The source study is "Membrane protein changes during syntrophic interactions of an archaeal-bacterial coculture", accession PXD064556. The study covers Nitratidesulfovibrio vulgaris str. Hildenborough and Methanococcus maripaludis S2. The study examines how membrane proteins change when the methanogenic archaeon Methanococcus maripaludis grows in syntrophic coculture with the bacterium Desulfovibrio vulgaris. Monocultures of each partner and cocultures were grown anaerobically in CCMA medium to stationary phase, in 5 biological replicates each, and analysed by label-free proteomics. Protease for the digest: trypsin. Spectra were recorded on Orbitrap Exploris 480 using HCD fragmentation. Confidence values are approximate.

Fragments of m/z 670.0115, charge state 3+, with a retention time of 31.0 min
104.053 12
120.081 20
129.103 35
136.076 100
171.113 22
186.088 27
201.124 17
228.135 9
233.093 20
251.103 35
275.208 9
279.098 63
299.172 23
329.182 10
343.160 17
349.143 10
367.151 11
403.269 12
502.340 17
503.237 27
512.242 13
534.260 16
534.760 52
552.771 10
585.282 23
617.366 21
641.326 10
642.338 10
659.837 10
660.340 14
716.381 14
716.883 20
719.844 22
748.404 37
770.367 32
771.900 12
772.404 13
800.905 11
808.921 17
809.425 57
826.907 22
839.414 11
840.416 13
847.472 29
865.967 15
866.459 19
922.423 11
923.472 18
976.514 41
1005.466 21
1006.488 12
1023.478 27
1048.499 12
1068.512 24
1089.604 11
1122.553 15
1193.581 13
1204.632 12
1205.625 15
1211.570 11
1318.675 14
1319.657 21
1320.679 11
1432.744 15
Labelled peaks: 104.053 immonium M, 129.103 y1-H2O, 136.076 immonium Y, 251.103 a2, 275.208 y2, 279.098 b2, 299.172 int IGQ, 343.160 int LND, 403.269 y3, 502.340 y4, 617.366 y5, 659.837 y11(2+), 660.340 y11(2+) 13C, 716.381 y12(2+), 716.883 y12(2+) 13C, 748.404 y6, 771.900 y13-NH3(2+), 772.404 y13-NH3(2+) 13C, 808.921 y14(2+), 847.472 y7, 976.514 y8, 1089.604 y9, 1204.632 y10, 1205.625 y10 13C, 1318.675 y11
Candidate: YDIGQLNDIEVMDVQKK - 0.99
Modifications: none | Molecular formula: C87H142N22O30S | Calculated mass: 2006.9983 Da | Backbone bonds with an ion: 13 of 16 | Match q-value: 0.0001 | Source protein: Alanine--tRNA ligase (alaS, P61710) | Taxon: Methanococcus maripaludis | Precursor neutral mass: 2007.013 Da